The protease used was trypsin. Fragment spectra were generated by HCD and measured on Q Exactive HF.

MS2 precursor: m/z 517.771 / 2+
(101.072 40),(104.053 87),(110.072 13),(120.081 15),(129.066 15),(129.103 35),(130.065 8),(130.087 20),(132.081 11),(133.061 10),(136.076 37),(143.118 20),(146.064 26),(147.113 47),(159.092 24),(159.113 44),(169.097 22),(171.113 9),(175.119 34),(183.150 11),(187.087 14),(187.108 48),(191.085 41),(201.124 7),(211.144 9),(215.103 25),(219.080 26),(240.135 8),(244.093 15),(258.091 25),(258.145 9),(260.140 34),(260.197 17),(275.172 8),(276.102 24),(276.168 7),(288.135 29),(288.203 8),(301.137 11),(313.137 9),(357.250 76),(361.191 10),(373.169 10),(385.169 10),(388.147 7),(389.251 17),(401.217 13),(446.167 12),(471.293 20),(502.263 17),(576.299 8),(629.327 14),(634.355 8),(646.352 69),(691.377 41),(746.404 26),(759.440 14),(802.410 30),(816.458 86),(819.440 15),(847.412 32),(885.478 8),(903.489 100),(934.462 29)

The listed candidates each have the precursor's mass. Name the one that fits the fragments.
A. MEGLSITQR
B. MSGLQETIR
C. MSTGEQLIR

B, which is MSGLQETIR. For the b and y ions, the match counts are 2 for A, 9 for B and 5 for C.

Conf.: 99%
Interpreted peaks:
y1 +R	175.119
y2 +I	288.203
y3 +T	389.251
y5 +QE	646.352
y6 +L	759.440
y7 +G	816.458
y8 +S	903.489
b2 +MS	219.080
b3 +G	276.102
y5-NH3	629.327
y8-H2O	885.478
b3-H2O	258.091
a2	191.085
internal SGL-H2O	240.135
internal SGL	258.145
Imm-Q	101.072
Imm-M	104.053